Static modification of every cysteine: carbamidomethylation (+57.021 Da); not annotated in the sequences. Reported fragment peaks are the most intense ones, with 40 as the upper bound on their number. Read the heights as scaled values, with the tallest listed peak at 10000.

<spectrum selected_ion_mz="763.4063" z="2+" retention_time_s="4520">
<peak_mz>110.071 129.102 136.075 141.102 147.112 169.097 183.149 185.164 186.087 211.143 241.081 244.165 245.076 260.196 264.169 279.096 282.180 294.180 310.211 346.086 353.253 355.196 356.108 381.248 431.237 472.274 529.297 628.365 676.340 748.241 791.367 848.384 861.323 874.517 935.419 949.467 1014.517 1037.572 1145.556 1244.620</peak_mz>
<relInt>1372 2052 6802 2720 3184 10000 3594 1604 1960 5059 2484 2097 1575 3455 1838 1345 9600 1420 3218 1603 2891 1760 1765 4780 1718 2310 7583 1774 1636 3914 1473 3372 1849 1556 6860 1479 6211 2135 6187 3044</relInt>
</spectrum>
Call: APLVMGNTNVGPDIK - 0.99
Monoisotopic mass: 1524.7970 Da; Explained intensity: 61%; Cleavages seen: 9 of 14; Species: Sparus aurata; Observed mass: 1524.798 Da; Residues whose order the peaks leave open: A1-P2, G6-N9, P12-D13
Identified fragments: 169.097 [b2], 282.180 [b3], 529.297 [y5], 1014.517 [y10], 1145.556 [y11], 211.143 [PL internal], 381.248 [b4], 183.149 [PL-28 internal], 260.196 [y2], 310.211 [PLV internal], 147.112 [y1], 1244.620 [y12], 353.253 [a4], 141.102 [a2], 472.274 [y4], 129.102 [y1-18], 264.169 [b3-18], 628.365 [y6]

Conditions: The sample under study is from Sparus aurata. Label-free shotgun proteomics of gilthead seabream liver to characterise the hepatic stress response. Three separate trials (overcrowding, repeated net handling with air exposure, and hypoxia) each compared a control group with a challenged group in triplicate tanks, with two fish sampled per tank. Protease for the digest: trypsin. Spectra from Q Exactive.